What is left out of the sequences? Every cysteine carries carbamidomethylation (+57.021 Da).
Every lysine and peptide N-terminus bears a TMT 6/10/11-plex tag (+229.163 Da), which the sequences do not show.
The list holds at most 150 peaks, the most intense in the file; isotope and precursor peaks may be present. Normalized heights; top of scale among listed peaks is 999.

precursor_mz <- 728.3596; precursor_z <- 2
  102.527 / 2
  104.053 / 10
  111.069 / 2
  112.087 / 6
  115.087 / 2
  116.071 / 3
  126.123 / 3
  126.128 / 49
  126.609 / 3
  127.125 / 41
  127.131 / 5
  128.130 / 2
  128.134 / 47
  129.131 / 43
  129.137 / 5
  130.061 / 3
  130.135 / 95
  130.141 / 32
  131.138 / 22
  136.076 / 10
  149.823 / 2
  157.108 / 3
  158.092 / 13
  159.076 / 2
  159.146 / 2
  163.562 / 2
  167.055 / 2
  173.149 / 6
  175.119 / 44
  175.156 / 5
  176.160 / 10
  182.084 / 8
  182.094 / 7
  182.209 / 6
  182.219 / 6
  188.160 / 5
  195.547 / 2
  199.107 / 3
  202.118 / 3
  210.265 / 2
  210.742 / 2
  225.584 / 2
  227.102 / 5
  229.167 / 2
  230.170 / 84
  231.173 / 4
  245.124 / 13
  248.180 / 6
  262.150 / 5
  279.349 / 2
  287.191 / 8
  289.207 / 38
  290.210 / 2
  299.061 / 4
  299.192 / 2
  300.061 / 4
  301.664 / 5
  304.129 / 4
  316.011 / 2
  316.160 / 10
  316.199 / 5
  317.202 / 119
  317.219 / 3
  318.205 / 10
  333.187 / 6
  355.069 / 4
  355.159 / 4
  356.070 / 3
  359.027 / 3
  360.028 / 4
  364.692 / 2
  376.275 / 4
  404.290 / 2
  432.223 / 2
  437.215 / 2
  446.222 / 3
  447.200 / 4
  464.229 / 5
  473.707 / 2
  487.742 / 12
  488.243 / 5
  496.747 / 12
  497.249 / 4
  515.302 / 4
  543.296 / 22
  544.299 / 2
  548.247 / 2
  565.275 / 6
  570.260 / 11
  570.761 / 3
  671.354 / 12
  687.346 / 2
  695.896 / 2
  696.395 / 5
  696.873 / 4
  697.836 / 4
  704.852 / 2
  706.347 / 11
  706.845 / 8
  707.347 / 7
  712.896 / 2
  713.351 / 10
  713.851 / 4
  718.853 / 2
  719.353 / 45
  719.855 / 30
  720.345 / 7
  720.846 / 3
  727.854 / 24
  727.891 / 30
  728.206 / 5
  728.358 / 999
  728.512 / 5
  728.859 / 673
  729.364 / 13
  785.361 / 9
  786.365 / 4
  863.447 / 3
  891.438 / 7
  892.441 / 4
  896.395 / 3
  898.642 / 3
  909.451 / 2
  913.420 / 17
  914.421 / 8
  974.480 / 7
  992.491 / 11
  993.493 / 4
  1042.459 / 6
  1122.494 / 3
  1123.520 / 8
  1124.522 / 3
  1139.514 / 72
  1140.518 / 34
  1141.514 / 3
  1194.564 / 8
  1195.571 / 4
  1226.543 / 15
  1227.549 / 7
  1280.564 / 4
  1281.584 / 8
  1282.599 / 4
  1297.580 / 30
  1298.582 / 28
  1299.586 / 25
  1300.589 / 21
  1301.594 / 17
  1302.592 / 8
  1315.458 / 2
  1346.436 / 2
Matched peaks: [(175.12, "y(1)"), (262.15, "y(2)"), (333.19, "y(3)"), (464.23, "y(4)"), (565.28, "y(5)"), (785.36, "y(7)"), (913.42, "y(8)"), (1042.46, "y(9)"), (1139.51, "y(10)"), (570.26, "y(10)²⁺"), (317.20, "b(1)"), (543.30, "b(3)"), (671.35, "b(4)"), (891.44, "b(6)"), (992.49, "b(7)"), (1123.52, "b(8)"), (1194.56, "b(9)"), (1281.58, "b(10)"), (157.11, "y(1)-H2O"), (158.09, "y(1)-NH3"), (245.12, "y(2)-NH3"), (316.16, "y(3)-NH3"), (446.22, "y(4)-H2O"), (447.20, "y(4)-NH3"), (548.25, "y(5)-NH3"), (896.40, "y(8)-NH3"), (1122.49, "y(10)-NH3"), (974.48, "b(7)-H2O"), (289.21, "a(1)"), (515.30, "a(3)"), (863.45, "a(6)"), (719.35, "p-H2O²⁺"), (728.36, "p²⁺"), (159.08, "int AS"), (199.11, "int PE-CO"), (227.10, "int PE"), (355.16, "int PEQ"), (104.05, "immonium M"), (112.09, "immonium R-NH3"), (136.08, "immonium Y"), (230.17, "whole tag"), (126.12, "reporter"), (126.13, "reporter"), (127.13, "reporter"), (127.13, "reporter"), (128.13, "reporter"), (128.13, "reporter"), (129.13, "reporter"), (129.14, "reporter"), (130.14, "reporter"), (130.14, "reporter"), (131.14, "reporter"), (231.17, "whole tag iso1"), (290.21, "a(1) iso1"), (318.21, "b(1) iso1"), (544.30, "b(3) iso1"), (570.76, "y(10)²⁺ iso1"), (719.86, "p-H2O²⁺ iso1"), (728.86, "p²⁺ iso1"), (729.36, "p²⁺ iso2"), (786.37, "y(7) iso1"), (892.44, "b(6) iso1"), (914.42, "y(8) iso1"), (993.49, "b(7) iso1"), (1124.52, "b(8) iso1"), (1140.52, "y(10) iso1"), (1141.51, "y(10) iso2"), (1195.57, "b(9) iso1")]
Top candidate: SPEQGYTMASR
Conf.: very high
Formula: C58[13C]4H99N16[15N]O21S
Theoretical neutral mass: 1454.7027 Da
Neutral mass: 1454.705 Da
Order not shown by the fragments: G5-Y6

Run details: Species sampled: Oceanidesulfovibrio marinus. Experimental condition: run type: fraction series; strain: CS1; material: cells. Digestion was done with trypsin. Mass spectrometer: Q Exactive Plus. Fragmentation method: HCD.